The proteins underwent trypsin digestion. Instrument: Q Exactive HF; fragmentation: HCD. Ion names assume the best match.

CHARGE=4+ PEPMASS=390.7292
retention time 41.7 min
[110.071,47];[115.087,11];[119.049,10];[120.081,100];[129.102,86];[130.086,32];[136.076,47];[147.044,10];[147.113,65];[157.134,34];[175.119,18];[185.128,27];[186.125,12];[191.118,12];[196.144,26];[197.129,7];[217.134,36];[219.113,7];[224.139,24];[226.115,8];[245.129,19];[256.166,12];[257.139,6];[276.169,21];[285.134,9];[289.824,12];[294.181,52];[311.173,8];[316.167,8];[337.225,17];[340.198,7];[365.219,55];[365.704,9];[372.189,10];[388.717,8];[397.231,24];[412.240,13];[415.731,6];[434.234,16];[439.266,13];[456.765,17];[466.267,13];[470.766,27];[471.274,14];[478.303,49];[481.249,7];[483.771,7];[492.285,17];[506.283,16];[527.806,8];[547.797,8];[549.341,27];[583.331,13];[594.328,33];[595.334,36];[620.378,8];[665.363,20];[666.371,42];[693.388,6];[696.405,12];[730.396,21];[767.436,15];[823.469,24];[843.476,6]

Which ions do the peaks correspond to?
ion	m/z
Imm-F	120.081
y1-18	129.102
y1-17	130.086
y1	147.113
AAL internal	256.166
y2-18	276.169
y2	294.181
PNV internal	311.173
PFA internal	316.167
b3	340.198
y3	365.219
b7-17^2	388.717
b7^2	397.231
b4	439.266
b8^2	470.766
y4	478.303
b9^2	506.283
y5	549.341
y6	620.378
PNVKEP internal	665.363
b6	696.405
y7	767.436

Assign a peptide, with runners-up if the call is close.
KPNVKEPFAALAFK (99%)

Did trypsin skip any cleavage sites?
missed=1; after K5.

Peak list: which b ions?
b3, b4, b6, b7, b8 and b9.

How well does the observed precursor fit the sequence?
Against the calculated m/z of 390.7291, the error is +0.3 ppm.